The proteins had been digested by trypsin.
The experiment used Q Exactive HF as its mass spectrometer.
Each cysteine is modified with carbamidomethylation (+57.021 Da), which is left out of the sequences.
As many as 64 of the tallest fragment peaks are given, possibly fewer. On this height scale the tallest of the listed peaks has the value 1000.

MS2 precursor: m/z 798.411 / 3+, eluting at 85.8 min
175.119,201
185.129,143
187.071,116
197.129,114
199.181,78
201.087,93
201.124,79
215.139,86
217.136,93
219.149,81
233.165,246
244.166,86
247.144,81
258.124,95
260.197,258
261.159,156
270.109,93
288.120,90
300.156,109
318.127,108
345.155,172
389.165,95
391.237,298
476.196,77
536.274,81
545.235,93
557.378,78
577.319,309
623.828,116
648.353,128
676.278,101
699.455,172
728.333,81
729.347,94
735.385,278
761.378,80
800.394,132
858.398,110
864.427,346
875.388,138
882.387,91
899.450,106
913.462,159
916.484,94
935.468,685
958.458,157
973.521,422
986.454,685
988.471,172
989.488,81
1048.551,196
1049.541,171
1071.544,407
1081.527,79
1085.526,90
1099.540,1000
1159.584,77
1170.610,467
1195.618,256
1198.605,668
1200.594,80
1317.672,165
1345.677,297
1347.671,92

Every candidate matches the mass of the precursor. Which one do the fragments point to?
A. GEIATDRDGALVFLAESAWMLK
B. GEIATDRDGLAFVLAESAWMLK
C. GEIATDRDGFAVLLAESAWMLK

Answer: A (GEIATDRDGALVFLAESAWMLK). Matching b and y ions: 16 for A, 13 for B and 12 for C.

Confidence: 99%
Peak labels:
  185.13 int. IA
  187.07 b2
  201.09 int. AE
  219.15 int. VF-CO
  233.17 int. FL-CO
  247.14 int. VF
  258.12 int. AW
  260.20 y2
  261.16 int. FL
  270.11 int. ATD-H2O
  288.12 int. ATD
  300.16 b3
  318.13 int. WM
  345.16 int. SAW
  389.17 int. AWM
  391.24 y3
  476.20 int. SAWM
  577.32 y4
  648.35 y5
  735.39 y6
  858.40 b8
  864.43 y7
  935.47 y8
  958.46 a10
  986.45 b10
  1048.55 y9
  1071.54 a11
  1081.53 b11-H2O
  1099.54 b11
  1170.61 a12
  1195.62 y10
  1198.61 b12
  1317.67 a13
  1345.68 b13